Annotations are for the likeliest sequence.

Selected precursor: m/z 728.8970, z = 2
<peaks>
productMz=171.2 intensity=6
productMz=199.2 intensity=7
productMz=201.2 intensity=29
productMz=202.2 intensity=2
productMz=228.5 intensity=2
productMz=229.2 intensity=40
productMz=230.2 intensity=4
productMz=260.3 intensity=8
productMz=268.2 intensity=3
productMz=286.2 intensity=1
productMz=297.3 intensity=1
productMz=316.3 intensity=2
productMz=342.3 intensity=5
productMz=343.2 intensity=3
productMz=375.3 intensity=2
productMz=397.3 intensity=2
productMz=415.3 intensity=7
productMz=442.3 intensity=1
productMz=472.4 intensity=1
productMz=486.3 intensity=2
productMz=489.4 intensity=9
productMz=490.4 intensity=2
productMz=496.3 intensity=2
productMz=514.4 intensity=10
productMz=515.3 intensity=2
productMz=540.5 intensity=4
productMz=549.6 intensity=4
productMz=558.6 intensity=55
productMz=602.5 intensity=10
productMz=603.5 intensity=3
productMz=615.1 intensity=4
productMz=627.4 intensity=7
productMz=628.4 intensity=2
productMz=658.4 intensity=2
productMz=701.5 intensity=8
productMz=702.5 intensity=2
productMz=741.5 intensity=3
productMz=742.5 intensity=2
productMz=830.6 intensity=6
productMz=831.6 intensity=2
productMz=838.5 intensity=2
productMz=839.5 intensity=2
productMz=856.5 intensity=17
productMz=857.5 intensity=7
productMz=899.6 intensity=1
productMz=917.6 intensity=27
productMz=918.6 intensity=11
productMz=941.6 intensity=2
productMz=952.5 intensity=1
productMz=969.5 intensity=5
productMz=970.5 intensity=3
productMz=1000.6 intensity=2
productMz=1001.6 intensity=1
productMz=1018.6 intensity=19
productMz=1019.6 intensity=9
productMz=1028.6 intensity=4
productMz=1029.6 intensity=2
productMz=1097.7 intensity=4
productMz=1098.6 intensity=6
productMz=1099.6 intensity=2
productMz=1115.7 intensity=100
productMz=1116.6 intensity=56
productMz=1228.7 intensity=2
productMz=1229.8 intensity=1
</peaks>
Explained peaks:
y2 +IK	260.3
y3 +D	375.3
y4 +N	489.4
y5 +I	602.5
y6 +V	701.5
y7 +E	830.6
y8 +S	917.6
y9 +T	1018.6
y10 +P	1115.7
y10++	558.6
y11++ +I	615.1
b2 +DL	229.2
b3 +I	342.3
b5 +PT	540.5
b6 +S	627.4
y9-H2O	1000.6
y10-H2O	1097.7
y10-NH3	1098.6
a2	201.2
y4 M+1	490.4
y5 M+1	603.5
b6 M+1	628.4
y6 M+1	702.5
y7 M+1	831.6
y8 M+1	918.6
y9 M+1	1019.6
y10-NH3 M+1	1099.6
y10 M+1	1116.6
Candidates:
1. DLIPTSEVINDIK [0.99]
Formula: C64H109N15O23; Mass error: -1.8 ppm; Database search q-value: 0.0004; Measured neutral mass: 1455.779 Da

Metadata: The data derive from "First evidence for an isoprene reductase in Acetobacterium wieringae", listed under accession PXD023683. Recorded for this sample: organism: enrichment culture (Acetobacterium wieringae and Comamonas sp.); material: cells; medium: H2/bicarbonate minimal medium; treatment: no isoprene; time: 10 days. Proteins were subjected to digestion with trypsin. Instrument: Orbitrap Fusion Lumos (fragmentation by HCD). Expect fragment mass errors of up to 0.5 m/z.